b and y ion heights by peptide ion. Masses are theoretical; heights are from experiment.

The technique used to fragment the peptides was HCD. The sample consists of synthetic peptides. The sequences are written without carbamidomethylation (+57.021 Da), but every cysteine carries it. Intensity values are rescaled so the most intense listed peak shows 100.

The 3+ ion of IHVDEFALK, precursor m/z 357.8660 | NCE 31
<147.113, 100.0> (y1),<166.121, 6.3> (y3^2),<233.126, 6.2> (b4^2),<239.655, 1.6> (y4^2),<251.150, 72.3> (b2)
<260.197, 52.1> (y2),<297.648, 0.6> (b5^2),<331.234, 91.4> (y3),<350.219, 15.0> (b3),<465.246, 37.7> (b4)
<478.302, 25.5> (y4),<594.288, 57.0> (b5),<607.345, 3.9> (y5),<722.372, 1.2> (y6),<741.357, 8.6> (b6)
<812.394, 1.2> (b7)

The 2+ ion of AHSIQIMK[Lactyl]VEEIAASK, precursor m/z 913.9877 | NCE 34
<147.113, 11.9> (y1),<209.103, 100.0> (b2),<234.145, 20.4> (y2),<296.135, 53.5> (b3),<305.182, 13.5> (y3)
<376.219, 25.3> (y4),<409.219, 8.7> (b4),<489.303, 12.5> (y5),<491.263, 7.7> (b8^2),<537.278, 24.5> (b5)
<605.318, 2.5> (b10^2),<618.346, 12.7> (y6),<650.362, 17.5> (b6),<669.840, 3.9> (b11^2),<747.388, 16.1> (y7)
<781.403, 9.8> (b7),<846.457, 14.7> (y8),<981.519, 14.4> (b8),<1046.573, 12.9> (y9),<1080.587, 9.9> (b9)
<1177.613, 21.4> (y10),<1209.630, 4.4> (b10),<1290.697, 10.8> (y11),<1338.672, 11.2> (b11),<1418.756, 14.5> (y12)
<1451.756, 4.6> (b12),<1531.840, 5.2> (y13),<1618.872, 11.4> (y14)

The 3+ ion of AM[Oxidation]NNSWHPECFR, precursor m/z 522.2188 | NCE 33
<175.119, 100.0> (y1),<219.080, 53.8> (b2),<322.187, 17.0> (y2),<333.123, 4.2> (b3),<447.166, 3.6> (b4)
<534.198, 9.1> (b5)

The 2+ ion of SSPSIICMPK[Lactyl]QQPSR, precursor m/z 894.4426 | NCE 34
<175.071, 3.8> (b2),<175.119, 23.6> (y1),<272.124, 4.6> (b3),<359.156, 6.3> (b4),<359.204, 24.5> (y3)
<487.262, 9.9> (y4),<615.321, 6.2> (y5),<912.490, 100.0> (y7),<1043.530, 44.4> (y8)

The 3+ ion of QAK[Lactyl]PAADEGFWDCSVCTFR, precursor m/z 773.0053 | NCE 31
<175.119, 100.0> (y1),<200.103, 8.3> (b2),<284.658, 4.3> (b5^2),<322.187, 47.2> (y2),<377.690, 4.0> (b7^2)
<400.219, 92.0> (b3),<423.235, 69.3> (y3),<442.211, 2.3> (b8^2),<465.202, 3.5> (y7^2),<470.722, 6.3> (b9^2)
<497.272, 5.1> (b4),<568.309, 27.8> (b5),<639.346, 32.7> (b6),<754.373, 26.1> (b7),<769.366, 1.1> (y6)
<774.825, 1.0> (b13^2),<782.321, 4.0> (y12^2),<875.353, 1.2> (y14^2),<883.416, 6.8> (b8),<940.437, 64.2> (b9)
<998.414, 2.3> (b17^2),<1087.505, 37.1> (b10)

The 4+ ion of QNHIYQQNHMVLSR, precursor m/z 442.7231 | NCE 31
<175.119, 56.9> (y1),<188.121, 6.0> (y3^2),<243.109, 5.5> (b2),<247.130, 5.2> (b4^2),<262.151, 40.3> (y2)
<303.176, 0.8> (y5^2),<328.661, 4.9> (b5^2),<371.705, 29.0> (y6^2),<375.235, 78.4> (y3),<380.168, 20.8> (b3)
<388.516, 1.8> (b9^3),<392.690, 6.0> (b6^2),<428.727, 23.4> (y7^2),<465.219, 0.4> (b11^3),<474.303, 100.0> (y4)
<492.756, 7.4> (y8^2),<493.252, 19.2> (b4),<547.276, 18.3> (y13^3),<556.785, 16.4> (y9^2),<605.344, 85.1> (y5)
<638.317, 47.3> (y10^2),<656.315, 26.3> (b5),<694.859, 12.9> (y11^2),<742.403, 25.2> (y6),<784.374, 8.8> (b6)
<856.446, 18.1> (y7),<912.432, 0.6> (b7),<984.504, 9.2> (y8),<1026.475, 0.9> (b8),<1112.563, 2.5> (y9)

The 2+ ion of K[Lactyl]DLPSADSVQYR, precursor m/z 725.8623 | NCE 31
<175.119, 7.9> (y1),<316.150, 65.5> (b2),<338.182, 4.7> (y2),<384.188, 0.2> (y6^2),<429.234, 53.2> (b3)
<466.241, 5.0> (y3),<493.245, 0.2> (b9^2),<511.749, 21.8> (y9^2),<565.309, 2.8> (y4),<568.291, 7.8> (y10^2)
<613.319, 0.7> (b5),<652.341, 15.3> (y5),<767.368, 10.2> (y6),<799.383, 0.5> (b7),<838.405, 7.7> (y7)
<925.437, 16.3> (y8),<1022.490, 100.0> (y9),<1135.574, 10.7> (y10),<1250.601, 8.4> (y11),<1276.606, 0.1> (b11)

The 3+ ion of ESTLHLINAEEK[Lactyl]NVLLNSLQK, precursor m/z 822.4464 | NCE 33
<147.113, 66.3> (y1),<217.082, 22.8> (b2),<275.171, 25.3> (y2),<318.130, 21.1> (b3),<341.182, 19.2> (b6^2)
<475.287, 19.2> (y4),<568.273, 18.3> (b5),<589.330, 49.1> (y5),<681.357, 47.0> (b6),<702.414, 58.3> (y6)
<794.441, 52.9> (b7),<815.499, 100.0> (y7),<882.462, 19.5> (b15^2),<908.484, 23.3> (b8),<914.567, 35.0> (y8)
<979.521, 34.9> (b9),<1028.610, 50.1> (y9),<1108.563, 83.8> (b10),<1237.606, 58.9> (b11)

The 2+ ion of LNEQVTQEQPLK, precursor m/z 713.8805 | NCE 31
<147.113, 100.0> (y1),<228.134, 58.3> (b2),<260.197, 6.5> (y2),<357.177, 28.6> (b3),<357.250, 60.1> (y3)
<485.235, 11.4> (b4),<485.308, 5.2> (y4),<535.796, 1.2> (y9^2),<584.304, 29.4> (b5),<600.317, 1.9> (y10^2)
<614.351, 15.2> (y5),<742.409, 21.1> (y6),<843.457, 74.7> (y7),<942.525, 19.0> (y8),<1070.584, 2.2> (y9)